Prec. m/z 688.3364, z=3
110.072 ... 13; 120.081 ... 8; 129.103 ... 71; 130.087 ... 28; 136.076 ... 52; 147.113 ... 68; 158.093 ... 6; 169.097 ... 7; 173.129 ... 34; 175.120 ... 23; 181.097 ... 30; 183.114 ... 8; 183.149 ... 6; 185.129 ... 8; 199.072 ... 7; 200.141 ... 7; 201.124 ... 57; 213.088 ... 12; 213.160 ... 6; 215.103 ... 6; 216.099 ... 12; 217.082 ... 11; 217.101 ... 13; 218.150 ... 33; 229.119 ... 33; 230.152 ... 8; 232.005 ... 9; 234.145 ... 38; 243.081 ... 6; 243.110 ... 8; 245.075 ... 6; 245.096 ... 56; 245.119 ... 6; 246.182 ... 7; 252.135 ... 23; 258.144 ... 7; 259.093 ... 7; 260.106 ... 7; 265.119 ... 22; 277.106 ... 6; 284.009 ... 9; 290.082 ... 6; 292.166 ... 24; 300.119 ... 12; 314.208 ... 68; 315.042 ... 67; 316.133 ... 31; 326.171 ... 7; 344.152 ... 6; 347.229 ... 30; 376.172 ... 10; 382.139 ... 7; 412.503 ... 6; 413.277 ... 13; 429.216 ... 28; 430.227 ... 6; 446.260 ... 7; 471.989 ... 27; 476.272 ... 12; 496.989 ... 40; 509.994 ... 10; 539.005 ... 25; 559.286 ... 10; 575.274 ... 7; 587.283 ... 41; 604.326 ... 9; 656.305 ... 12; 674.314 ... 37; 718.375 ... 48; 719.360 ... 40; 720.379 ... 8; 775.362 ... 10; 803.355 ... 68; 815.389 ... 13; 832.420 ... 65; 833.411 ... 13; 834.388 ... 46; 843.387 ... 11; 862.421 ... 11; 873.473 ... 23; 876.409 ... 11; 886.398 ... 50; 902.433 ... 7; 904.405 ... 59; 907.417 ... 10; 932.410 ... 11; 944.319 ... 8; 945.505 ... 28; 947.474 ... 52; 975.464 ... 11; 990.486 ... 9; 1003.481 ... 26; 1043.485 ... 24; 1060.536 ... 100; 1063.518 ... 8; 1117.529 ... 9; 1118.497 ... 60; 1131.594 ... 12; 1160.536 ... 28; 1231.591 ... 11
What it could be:
1) DRDSISETVDLNNQETVK	99%
Modifications: none; Calculated mass: 2061.9815 Da; Error: +2.9 ppm; Protein: Ubiquitin carboxyl-terminal hydrolase 33 (USP33, Q8TEY7); Organism: Homo sapiens; Precursor neutral mass: 2061.987 Da
Peaks accounted for: 129.103 is y1-H2O+, 130.087 is y1-NH3+, 147.113 is y1+, 246.182 is y2+, 347.229 is y3+, 476.272 is y4+, 559.286 is a5+, 587.283 is b5+, 604.326 is y5+, 656.305 is b6-H2O+, 674.314 is b6+, 718.375 is y6+, 775.362 is a7+, 803.355 is b7+, 815.389 is y7-NH3+, 832.420 is y7+, 876.409 is a8+, 886.398 is b8-H2O+, 904.405 is b8+, 945.505 is y8+, 1003.481 is b9+, 1060.536 is y9+, 1118.497 is b10+, 1231.591 is b11+

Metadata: Sample origin: Homo sapiens. Conditions of this sample: strain: HEK293T; material: cells; method: Q Exactive, data-dependent MS/MS. The digestion used trypsin. Peptide fragmentation: HCD.